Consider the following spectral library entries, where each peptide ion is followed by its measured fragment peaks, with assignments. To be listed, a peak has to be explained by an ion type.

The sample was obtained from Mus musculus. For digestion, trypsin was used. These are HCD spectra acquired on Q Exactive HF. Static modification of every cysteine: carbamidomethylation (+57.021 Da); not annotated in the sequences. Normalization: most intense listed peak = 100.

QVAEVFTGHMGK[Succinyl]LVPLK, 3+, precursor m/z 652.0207
- 101.071[8] "a1"
- 102.055[14] "Imm-E"
- 110.071[26] "Imm-H"
- 120.081[19] "Imm-F"
- 129.102[21] "y1-H2O"
- 130.086[19] "y1-NH3"
- 147.113[42] "y1"
- 173.092[9] "AE-CO internal"
- 183.149[22] "PL-CO internal"
- 195.087[4] "GH internal"
- 200.139[55] "a2"
- 201.087[50] "AE internal"
- 210.123[14] "b2-H2O"
- 211.108[10] "b2-NH3"
- 211.144[18] "PL internal"
- 228.134[18] "b2"
- 260.196[12] "y2"
- 281.160[5] "b3-H2O"
- 282.144[17] "b3-NH3"
- 296.134[4] "TGH internal"
- 300.155[11] "VAE internal"
- 339.238[4] "y3-H2O"
- 357.249[100] "y3"
- 410.203[7] "b4-H2O"
- 411.187[13] "b4-NH3"
- 456.316[8] "y4"
- 476.235[5] "b9-H2O 2+"
- 509.271[6] "b5-H2O"
- 590.327[4] "y10 2+"
- 640.854[5] "y11 2+"
- 646.347[6] "parent-NH3 3+"
- 684.323[11] "b12-H2O 2+"
- 684.825[12] "b12-H2O 2+ isotope"
- 714.389[11] "y12 2+"
- 740.868[6] "b13-H2O 2+"
- 741.369[7] "b13-H2O 2+ isotope"
- 763.923[5] "y13 2+"
- 814.411[4] "b8-H2O"
- 854.530[9] "y7"
- 863.964[4] "y15 2+"
- 985.577[6] "y8"
Confidence in the match: 90%

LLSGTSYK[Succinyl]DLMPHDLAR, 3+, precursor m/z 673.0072
- 104.053[4] "Imm-M"
- 110.072[3] "Imm-H"
- 136.076[9] "Imm-Y"
- 145.061[4] "SG internal"
- 173.128[4] "LS-CO internal"
- 175.119[14] "y1"
- 199.181[100] "a2"
- 201.124[8] "LS internal"
- 227.175[32] "b2"
- 228.098[7] "SGT-H2O internal"
- 229.120[3] "DL internal"
- 235.119[3] "PH internal"
- 246.109[5] "SGT internal"
- 246.156[7] "y2"
- 306.167[5] "y5 2+"
- 314.208[4] "b3"
- 344.143[6] "K[Succinyl]D internal"
- 354.693[11] "y6 2+"
- 359.240[16] "y3"
- 392.180[4] "YK[Succinyl] internal"
- 420.215[3] "y7 2+"
- 457.230[6] "K[Succinyl]DL internal"
- 474.269[10] "y4"
- 479.213[4] "SYK[Succinyl] internal"
- 507.210[5] "YK[Succinyl]D internal"
- 534.267[3] "y9 2+"
- 611.329[7] "y5"
- 620.292[2] "YK[Succinyl]DL internal"
- 648.330[4] "y10 2+"
- 691.351[2] "y6-NH3"
- 708.379[82] "y6"
- 729.852[3] "y11 2+"
- 839.424[17] "y7"
- 952.503[12] "y8"
- 1067.529[20] "y9"
- 1295.634[7] "y10"
- 1458.693[2] "y11"
Confidence in the match: 90%

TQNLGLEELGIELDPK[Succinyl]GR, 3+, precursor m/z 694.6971
- 101.071[10] "Imm-Q"
- 102.055[23] "Imm-E"
- 158.092[9] "y1-NH3"
- 175.119[14] "y1"
- 212.102[14] "b2-H2O"
- 230.113[15] "b2"
- 232.140[33] "y2"
- 279.155[16] "y4 2+"
- 300.156[8] "GLE internal"
- 344.156[11] "b3"
- 514.265[6] "b5"
- 557.304[100] "y4"
- 672.331[21] "y5"
- 785.416[20] "y6"
- 868.405[6] "b8-NH3"
- 885.436[7] "b8"
- 914.457[22] "y7"
- 1055.539[6] "b10"
- 1084.559[11] "y9"
Confidence in the match: 90%